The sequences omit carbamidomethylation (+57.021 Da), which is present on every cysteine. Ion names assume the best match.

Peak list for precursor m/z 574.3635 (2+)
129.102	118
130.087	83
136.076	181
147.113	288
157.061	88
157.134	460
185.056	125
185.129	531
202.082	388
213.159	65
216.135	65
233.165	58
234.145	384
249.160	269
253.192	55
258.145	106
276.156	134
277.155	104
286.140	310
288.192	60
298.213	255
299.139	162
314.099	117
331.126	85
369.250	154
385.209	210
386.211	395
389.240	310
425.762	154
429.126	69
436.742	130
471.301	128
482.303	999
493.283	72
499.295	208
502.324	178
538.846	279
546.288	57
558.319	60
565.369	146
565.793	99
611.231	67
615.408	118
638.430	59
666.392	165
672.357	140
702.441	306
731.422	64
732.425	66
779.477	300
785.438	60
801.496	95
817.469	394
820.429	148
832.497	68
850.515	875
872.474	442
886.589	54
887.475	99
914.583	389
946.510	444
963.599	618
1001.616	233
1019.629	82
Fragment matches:
147.113,y1
234.145,y2
666.392,y5
779.477,y6
850.515,y7
425.762,y7++
963.599,y8
482.303,y8++
538.846,y9++
185.129,b2
298.213,b3
369.250,b4
638.430,b6
801.496,b7
914.583,b8
1001.616,b9
129.102,y1-H2O
130.087,y1-NH3
216.135,y2-H2O
832.497,y7-H2O
157.134,a2
886.589,a8
249.160,int. YL-CO
277.155,int. YL
136.076,imm(Y)
Candidates:
* ALIAIRYLSK | secure, 99%
Mods: none
Molecular formula: C54H94N14O13
Mass error: -0.0 ppm
Share of listed intensity explained: 53%

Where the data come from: Precursor fragmentation: HCD. Material: synthetic peptides.